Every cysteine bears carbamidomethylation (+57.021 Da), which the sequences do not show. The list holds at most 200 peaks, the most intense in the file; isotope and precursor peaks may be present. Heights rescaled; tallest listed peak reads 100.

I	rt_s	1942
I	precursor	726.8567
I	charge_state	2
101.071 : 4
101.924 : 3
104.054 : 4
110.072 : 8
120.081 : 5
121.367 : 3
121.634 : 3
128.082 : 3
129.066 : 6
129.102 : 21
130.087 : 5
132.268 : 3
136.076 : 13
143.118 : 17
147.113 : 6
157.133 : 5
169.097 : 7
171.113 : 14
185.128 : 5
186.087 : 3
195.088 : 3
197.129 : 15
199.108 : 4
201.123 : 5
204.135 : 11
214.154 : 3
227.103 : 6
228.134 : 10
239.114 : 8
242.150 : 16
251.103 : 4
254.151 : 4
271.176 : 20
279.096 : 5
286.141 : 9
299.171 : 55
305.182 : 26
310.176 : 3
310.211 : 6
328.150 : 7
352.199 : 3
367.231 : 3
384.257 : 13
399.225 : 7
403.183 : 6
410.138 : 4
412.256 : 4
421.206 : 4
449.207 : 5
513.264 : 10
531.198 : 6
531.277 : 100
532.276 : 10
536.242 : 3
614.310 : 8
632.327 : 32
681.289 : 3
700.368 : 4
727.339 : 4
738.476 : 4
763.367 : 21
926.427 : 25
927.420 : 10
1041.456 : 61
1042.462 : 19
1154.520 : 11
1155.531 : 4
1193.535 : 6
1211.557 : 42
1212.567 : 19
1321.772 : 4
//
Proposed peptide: GAIGIDYMTPETGK
Confidence in the match: high
PTMs: none
Formula: C63H101N15O22S
Share of listed intensity explained: 79%
Species: Pseudoramibacter alactolyticus
Neutral mass: 1451.699 Da
Labelled peaks:
a2 101.071
imm(M) 104.054
b2 129.066
y1-H2O 129.102
y1-NH3 130.087
imm(Y) 136.076
internal-IG-CO 143.118
y1 147.113
internal-AI-CO 157.133
internal-IG 171.113
internal-AI 185.128
internal-TP 199.108
y2 204.135
a3 214.154
internal-PE 227.103
b3 242.150
internal-DY-CO 251.103
a4 271.176
internal-DY 279.096
internal-GID 286.141
b4 299.171
y3 305.182
internal-TPE 328.150
a5 384.257
internal-IGID 399.225
internal-DYM 410.138
b5 412.256
y5-H2O 513.264
y5 531.277
y5 M+1 532.276
y6-H2O 614.310
y6 632.327
y7 763.367
y8 926.427
y9 1041.456
y9 M+1 1042.462
y11 1211.557
y11 M+1 1212.567

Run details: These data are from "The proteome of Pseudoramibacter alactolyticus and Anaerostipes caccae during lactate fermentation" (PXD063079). Organisms in this study: Anaerostipes caccae and Pseudoramibacter alactolyticus. Sample conditions: material: cells; time: mid-exponential phase. The peptides result from digestion with trypsin. Acquired on Q Exactive with HCD.